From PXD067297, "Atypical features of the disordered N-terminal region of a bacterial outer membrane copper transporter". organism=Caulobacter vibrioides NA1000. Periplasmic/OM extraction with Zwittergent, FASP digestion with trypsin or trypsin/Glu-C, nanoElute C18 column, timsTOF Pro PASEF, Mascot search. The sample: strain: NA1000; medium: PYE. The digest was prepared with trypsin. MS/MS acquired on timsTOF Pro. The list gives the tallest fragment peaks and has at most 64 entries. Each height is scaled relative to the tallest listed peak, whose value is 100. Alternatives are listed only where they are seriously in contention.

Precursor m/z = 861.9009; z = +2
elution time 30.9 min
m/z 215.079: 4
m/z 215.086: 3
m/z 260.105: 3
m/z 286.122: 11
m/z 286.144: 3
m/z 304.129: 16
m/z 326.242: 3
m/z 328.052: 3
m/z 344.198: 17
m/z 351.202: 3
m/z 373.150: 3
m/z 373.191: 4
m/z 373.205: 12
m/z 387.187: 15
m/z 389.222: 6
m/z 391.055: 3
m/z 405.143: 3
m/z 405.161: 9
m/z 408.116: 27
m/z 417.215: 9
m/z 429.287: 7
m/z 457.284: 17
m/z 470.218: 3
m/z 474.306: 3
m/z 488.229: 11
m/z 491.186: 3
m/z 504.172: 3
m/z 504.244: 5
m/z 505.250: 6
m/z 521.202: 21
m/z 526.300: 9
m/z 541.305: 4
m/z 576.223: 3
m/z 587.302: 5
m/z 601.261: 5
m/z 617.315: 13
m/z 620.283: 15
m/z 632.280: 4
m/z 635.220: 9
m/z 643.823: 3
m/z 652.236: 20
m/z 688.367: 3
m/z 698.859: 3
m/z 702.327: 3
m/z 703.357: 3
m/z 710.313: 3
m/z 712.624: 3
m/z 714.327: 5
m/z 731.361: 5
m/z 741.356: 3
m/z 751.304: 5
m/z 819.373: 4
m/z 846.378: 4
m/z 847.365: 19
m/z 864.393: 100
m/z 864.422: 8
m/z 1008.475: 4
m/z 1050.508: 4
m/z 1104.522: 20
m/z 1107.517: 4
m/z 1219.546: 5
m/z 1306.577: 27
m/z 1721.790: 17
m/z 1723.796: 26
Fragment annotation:
m/z 373.205: y3
m/z 488.229: y4
m/z 587.302: y5
m/z 702.327: y6
m/z 1104.522: y10
m/z 1219.546: y11
m/z 1306.577: y12
m/z 304.129: b3
m/z 417.215: b4
m/z 504.244: b5
m/z 470.218: y4-H2O
m/z 215.086: b2-H2O
m/z 286.122: b3-H2O
m/z 601.261: b6-H2O
m/z 389.222: a4
m/z 387.187: AISD internal
Candidates, best first: {"MTAISDPAAYDVDPEK": "99%"}
PTMs: none
Molecular formula: C74H115N17O28S
Theoretical neutral mass: 1721.7818 Da
Share of listed intensity explained: 26%
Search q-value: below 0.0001
Source protein: Ribonuclease D (rnd, A0A0H3CAA2)
Taxon: Caulobacter vibrioides
Observed mass: 1721.787 Da
Order not fixed by the main ion series: M1-A3, P7-Y10, P14-K16